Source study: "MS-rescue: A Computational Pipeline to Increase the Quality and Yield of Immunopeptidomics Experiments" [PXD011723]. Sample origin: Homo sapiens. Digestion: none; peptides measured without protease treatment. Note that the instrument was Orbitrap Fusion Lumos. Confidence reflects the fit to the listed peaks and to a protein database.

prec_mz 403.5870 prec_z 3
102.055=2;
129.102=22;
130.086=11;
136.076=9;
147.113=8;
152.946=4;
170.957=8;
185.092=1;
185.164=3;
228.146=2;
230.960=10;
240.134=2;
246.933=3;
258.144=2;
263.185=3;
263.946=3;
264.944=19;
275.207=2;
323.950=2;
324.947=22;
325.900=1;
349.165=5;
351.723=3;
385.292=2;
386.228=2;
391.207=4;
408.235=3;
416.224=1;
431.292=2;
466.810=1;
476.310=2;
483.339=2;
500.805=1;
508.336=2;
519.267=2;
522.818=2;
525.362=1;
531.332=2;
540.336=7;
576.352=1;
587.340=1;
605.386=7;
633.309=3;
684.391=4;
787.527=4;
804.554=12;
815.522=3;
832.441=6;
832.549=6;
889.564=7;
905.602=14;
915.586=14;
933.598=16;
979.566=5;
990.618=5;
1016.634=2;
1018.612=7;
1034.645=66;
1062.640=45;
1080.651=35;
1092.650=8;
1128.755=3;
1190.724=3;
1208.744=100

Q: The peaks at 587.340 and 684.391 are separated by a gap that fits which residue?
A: The gap comes to 97.051. The residue that fits is proline (P), residue mass 97.053.

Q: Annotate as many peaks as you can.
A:
ion	m/z
y1+	147.113
y5+	587.340
y6+	684.391
b4+	525.362
b4++	263.185
b7+	832.549
b8+	933.598
b9+	1062.640
y1-H2O+	129.102
y1-NH3+	130.086
y2-H2O+	258.144
y8-NH3+	979.566
y9-NH3+	1092.650
b4-NH3+	508.336
b5-NH3+	605.386
b6-NH3++	351.723
b7-NH3+	815.522
b8-H2O+	915.586
b9-H2O++	522.818
a2+	185.164
a7+	804.554
a8+	905.602
a9+	1034.645
precursor+	1208.744
immonium E	102.055

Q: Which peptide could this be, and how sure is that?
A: VIRRPPLTEK
Conf.: very strong
Not ruled out: nothing close

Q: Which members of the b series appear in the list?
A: b4, b7, b8 and b9.

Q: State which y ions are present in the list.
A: y1, y5 and y6.

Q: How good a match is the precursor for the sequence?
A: The error is -0.8 ppm relative to the theoretical m/z of 403.5873.

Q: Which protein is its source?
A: TRAF3-interacting protein 1 (TRAF3IP1, Q8TDR0), residues 16 to 25.